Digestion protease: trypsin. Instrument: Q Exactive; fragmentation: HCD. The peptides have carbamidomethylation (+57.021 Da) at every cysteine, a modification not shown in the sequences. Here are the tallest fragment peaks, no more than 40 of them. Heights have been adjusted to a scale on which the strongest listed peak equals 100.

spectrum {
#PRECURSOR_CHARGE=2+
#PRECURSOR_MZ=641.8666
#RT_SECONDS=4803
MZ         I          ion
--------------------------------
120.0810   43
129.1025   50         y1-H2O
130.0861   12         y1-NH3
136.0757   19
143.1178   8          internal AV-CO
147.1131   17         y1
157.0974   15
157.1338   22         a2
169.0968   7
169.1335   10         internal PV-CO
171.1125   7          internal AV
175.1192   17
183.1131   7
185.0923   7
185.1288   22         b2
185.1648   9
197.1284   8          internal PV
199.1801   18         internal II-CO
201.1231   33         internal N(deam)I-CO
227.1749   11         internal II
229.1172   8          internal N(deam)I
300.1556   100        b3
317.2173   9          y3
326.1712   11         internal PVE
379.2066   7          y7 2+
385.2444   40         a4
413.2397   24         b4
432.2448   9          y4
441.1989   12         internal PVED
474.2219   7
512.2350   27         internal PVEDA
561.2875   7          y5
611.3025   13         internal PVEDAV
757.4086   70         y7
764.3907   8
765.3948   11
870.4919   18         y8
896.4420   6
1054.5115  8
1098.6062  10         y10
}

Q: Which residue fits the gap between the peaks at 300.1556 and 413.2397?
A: The two peaks differ by 113.0841; this matches leucine or isoleucine (L/I), residue mass 113.0841.

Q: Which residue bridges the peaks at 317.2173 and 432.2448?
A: The separation is 115.0275, consistent with aspartate (D) at residue mass 115.0269.

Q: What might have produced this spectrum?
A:
  LAN(deam)IIPVEDAVK (0.99)

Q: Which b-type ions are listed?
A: b2, b3 and b4.

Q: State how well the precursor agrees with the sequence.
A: Error in ppm: +0.5 (calculated m/z 641.8663).

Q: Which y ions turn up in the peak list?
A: y1, y3, y4, y5, y7, y8 and y10.

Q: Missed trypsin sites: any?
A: None.